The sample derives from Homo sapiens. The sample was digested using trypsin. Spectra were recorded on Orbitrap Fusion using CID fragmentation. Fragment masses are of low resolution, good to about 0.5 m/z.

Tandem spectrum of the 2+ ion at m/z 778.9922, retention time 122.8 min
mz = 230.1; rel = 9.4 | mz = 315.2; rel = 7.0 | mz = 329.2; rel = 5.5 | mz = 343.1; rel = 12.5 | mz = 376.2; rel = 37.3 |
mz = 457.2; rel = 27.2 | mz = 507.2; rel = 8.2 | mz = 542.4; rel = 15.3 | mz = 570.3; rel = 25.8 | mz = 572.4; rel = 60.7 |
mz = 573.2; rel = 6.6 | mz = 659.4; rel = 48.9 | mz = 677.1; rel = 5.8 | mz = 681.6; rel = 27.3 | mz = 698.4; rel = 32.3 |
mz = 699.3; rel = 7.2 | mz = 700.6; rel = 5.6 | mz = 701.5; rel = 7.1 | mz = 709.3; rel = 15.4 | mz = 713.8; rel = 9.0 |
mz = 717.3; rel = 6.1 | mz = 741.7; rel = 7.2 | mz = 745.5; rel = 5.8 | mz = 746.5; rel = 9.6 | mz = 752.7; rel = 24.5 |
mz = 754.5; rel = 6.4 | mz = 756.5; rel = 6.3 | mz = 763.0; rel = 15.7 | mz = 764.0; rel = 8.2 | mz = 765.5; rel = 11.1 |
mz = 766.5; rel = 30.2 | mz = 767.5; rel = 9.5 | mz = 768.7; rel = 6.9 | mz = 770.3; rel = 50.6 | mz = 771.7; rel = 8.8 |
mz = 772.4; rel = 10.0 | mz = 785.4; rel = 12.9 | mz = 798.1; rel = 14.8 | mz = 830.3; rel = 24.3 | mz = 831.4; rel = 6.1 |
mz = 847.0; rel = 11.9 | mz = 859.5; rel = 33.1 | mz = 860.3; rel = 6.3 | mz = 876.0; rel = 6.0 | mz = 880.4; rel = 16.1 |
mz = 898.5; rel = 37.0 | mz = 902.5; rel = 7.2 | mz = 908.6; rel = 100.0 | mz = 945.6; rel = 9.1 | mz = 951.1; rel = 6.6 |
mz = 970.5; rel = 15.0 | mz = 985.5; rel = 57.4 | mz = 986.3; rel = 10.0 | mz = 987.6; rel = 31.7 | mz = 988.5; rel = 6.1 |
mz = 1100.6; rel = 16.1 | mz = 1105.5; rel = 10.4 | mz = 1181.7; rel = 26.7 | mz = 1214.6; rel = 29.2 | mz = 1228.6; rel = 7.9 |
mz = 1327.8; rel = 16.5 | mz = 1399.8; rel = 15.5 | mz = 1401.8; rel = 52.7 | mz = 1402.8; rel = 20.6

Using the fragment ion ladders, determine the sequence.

The precursor ion at m/z 778.9922 carries charge 2+, so its neutral mass is 1555.970 Da.

y ions read from the C-terminal end; the starting point is water plus a proton (19.018):
y1 376.2: +357.2 = K(+229.16)
y3 572.4: +196.2 = a gap that could be P + V
y4 659.4: +87.0 = S
y5 772.4: +113.0 = L/I
y6 859.5: +87.1 = S
y7 987.6: +128.1 = Q
y8 1100.6: +113.0 = L/I
y9 1214.6: +114.0 = N
From: last y ion; to: whole peptide (MH+); difference: 342.4 = L/I with the terminal +229.16

Stepping through the b ions from the N-terminus, beginning from a proton (1.007):
b1 343.1: +342.1 = L/I with the terminal +229.16
b2 457.2: +114.1 = N
b3 570.3: +113.1 = L/I
b4 698.4: +128.1 = Q
b5 785.4: +87.0 = S
b6 898.5: +113.1 = L/I
b7 985.5: +87.0 = S
b9 1181.7: +196.2 = a gap that could be P + V
From the last b ion to the whole peptide (MH+, less water): 357.3 = K(+229.16)

Combined: [TMT6plex]-LNLQSLS[196.2]K[TMT6plex]. These steps give only the mass of each gap. Leu and Ile weigh the same, so both are written L.

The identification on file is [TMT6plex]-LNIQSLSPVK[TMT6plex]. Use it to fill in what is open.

PV weighs 196.121, for the gap of 196.2.
Total: 1555.970 Da calculated, 1555.970 Da from the precursor.

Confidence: 0.99
Peak identities: {"376.2": "y1", "572.4": "y3", "659.4": "y4", "772.4": "y5", "859.5": "y6", "987.6": "y7", "1100.6": "y8", "1214.6": "y9", "343.1": "b1", "457.2": "b2", "570.3": "b3", "698.4": "b4", "785.4": "b5", "898.5": "b6", "985.5": "b7", "1181.7": "b9", "754.5": "y5-H2O", "970.5": "y7-NH3", "880.4": "b6-H2O", "315.2": "a1", "542.4": "a3", "770.3": "precursor-H2O++", "573.2": "y3 isotope", "699.3": "b4 isotope", "860.3": "y6 isotope", "988.5": "y7 isotope"}